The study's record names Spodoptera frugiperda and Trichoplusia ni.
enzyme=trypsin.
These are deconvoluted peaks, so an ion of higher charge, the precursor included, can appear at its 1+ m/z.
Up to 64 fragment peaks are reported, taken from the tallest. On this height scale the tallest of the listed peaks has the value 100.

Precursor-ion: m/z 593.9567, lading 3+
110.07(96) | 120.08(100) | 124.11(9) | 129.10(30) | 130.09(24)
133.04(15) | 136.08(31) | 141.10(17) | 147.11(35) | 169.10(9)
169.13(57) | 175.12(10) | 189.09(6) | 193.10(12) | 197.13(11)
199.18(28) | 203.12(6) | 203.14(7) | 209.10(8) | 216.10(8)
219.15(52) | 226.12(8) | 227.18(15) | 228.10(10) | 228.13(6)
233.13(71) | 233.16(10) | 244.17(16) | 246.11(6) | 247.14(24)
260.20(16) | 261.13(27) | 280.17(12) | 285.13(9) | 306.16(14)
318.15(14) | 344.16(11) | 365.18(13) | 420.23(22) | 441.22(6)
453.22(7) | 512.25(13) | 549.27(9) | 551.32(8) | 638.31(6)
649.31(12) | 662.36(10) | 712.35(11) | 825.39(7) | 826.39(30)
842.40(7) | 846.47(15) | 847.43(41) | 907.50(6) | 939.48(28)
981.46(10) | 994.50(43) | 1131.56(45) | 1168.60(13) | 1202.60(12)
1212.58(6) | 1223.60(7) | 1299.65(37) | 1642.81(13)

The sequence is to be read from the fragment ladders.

A precursor at m/z 593.9567 with charge 3+ means a neutral mass of 1778.848 Da.

From the C-terminus, the y series, with water plus one proton (19.018) as its origin:
y1 147.11: +128.09 = K
y2 260.20: +113.09 = L/I
y3 420.23: +160.03 = C(+57.02)
y4 549.27: +129.04 = E
y5 662.36: +113.09 = L/I
y7 847.43: +185.07 = a gap that could be A + N, or G + Q
y8 994.50: +147.07 = F
y9 1131.56: +137.06 = H
y10 1202.60: +71.04 = A
y11 1299.65: +97.05 = P
MH+ minus the last y ion: 480.21 = a gap, left open

Beginning at a proton (1.007), read the b ions from the N-terminus:
b2 261.13: +260.12 = a gap that could be L/I + M(+15.99), or P + Y
b3 318.15: +57.02 = G

The complement of y 1299.65 lies 163.06 from b 318.15: Y

What the steps support is {260.12}GYPAHF{185.07}LEC(+57.02)LK; they leave the rest open. L = Leu or Ile.

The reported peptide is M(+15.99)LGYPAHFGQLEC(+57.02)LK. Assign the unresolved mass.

M(+15.99)L accounts for the 260.12 gap (calc. 260.119).
GQ accounts for the 185.07 gap (calc. 185.080).
Whole peptide: calculated 1778.848 Da, measured 1778.848.

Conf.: 0.99
Ions assigned:
* 147.11 = y(1)
* 260.20 = y(2)
* 420.23 = y(3)
* 549.27 = y(4)
* 662.36 = y(5)
* 847.43 = y(7)
* 994.50 = y(8)
* 1131.56 = y(9)
* 1202.60 = y(10)
* 1299.65 = y(11)
* 261.13 = b(2)
* 318.15 = b(3)
* 129.10 = y(1)-H2O
* 130.09 = y(1)-NH3
* 197.13 = b(2)-CH4SO
* 233.13 = a(2)
* 141.10 = int(PA-CO)
* 169.10 = int(PA)
* 209.10 = int(AH)
* 285.13 = int(HF)
* 306.16 = int(PAH)
* 453.22 = int(PAHF)
* 638.31 = int(PAHFGQ)
* 110.07 = imm H
* 120.08 = imm F
* 133.04 = imm C(cam)
* 136.08 = imm Y